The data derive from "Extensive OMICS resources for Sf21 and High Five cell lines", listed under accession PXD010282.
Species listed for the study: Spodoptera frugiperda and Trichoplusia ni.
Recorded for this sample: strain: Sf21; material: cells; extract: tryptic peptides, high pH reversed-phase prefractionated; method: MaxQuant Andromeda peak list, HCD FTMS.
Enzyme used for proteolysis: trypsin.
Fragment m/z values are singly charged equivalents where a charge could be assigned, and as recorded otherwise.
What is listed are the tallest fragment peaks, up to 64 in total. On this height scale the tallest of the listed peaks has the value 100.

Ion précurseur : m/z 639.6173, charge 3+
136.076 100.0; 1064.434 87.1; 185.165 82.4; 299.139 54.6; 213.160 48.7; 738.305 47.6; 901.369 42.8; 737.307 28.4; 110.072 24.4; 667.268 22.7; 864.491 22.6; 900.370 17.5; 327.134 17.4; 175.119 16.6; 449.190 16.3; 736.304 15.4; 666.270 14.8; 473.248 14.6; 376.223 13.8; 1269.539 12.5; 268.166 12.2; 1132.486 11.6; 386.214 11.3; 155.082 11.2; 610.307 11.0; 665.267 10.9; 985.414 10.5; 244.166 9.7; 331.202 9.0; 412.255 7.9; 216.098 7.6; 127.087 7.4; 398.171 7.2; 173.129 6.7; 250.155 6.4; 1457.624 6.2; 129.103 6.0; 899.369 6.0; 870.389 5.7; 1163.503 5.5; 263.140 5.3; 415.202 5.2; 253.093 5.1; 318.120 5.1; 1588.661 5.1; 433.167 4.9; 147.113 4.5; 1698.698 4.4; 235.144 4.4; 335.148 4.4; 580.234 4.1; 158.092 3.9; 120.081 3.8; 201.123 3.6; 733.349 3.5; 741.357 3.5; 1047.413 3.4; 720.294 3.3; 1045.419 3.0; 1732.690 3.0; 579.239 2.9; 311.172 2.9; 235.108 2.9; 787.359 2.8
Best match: LSQMSTHFDEMHSPNR
ID confidence: high, 99%
Chemical formula: C79H121N25O27S2
Mass error: -0.2 ppm
Explained intensity: 16%
Bond coverage: 11 of 15
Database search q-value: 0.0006
Precursor neutral mass: 1915.830 Da
Stretches of unproven order: L1-S2, S5-T6, E10-M11, P14-N15
Peak annotations:
110.072 imm. H
175.119 y1
473.248 y4
1269.539 y10
1132.486 y9
386.214 y3
610.307 y5
985.414 y8
173.129 a2
1457.624 y12
870.389 y7
1588.661 y13
1698.698 y14-H2O
580.234 b10-NH3 2+
158.092 y1-NH3
120.081 imm. F
201.123 b2
311.172 b3-H2O